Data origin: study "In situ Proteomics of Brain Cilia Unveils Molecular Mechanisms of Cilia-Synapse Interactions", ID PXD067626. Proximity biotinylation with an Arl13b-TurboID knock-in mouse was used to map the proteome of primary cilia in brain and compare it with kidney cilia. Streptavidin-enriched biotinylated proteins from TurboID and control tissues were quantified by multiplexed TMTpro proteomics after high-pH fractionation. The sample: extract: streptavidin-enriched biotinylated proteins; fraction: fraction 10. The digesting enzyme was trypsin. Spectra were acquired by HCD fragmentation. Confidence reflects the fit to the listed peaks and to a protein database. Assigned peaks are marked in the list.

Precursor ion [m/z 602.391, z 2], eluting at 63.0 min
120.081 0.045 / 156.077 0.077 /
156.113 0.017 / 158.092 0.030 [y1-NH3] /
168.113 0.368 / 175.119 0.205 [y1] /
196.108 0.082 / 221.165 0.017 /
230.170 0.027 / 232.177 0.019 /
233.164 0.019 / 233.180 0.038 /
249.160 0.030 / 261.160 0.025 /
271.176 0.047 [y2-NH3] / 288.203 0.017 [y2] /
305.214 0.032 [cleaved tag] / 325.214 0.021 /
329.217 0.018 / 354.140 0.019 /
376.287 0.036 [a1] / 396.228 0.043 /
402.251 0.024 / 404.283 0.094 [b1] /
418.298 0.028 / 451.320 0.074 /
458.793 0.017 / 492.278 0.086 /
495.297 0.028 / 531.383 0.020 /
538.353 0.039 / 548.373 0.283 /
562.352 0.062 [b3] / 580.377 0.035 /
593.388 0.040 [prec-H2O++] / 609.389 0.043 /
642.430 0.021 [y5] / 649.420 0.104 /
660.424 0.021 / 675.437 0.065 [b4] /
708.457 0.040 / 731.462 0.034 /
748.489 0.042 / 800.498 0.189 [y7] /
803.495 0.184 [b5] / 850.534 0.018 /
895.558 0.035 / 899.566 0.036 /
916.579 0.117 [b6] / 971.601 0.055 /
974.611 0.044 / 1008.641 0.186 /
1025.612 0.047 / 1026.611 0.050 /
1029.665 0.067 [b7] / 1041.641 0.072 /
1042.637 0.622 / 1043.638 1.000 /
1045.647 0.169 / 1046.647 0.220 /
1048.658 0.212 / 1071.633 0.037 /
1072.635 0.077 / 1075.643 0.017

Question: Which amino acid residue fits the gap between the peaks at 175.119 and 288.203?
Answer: Subtraction gives 113.084, which matches the residue mass of leucine or isoleucine (L/I) (113.084).

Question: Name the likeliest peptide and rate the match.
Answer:
#1 (tmtpro)-VGTLQILR | near certain, 99%

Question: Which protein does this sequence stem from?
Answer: Maestro heat-like repeat-containing protein family member 1 (Mroh1, E0CZ22), residues 367 to 374.

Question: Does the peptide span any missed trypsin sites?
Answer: No, none.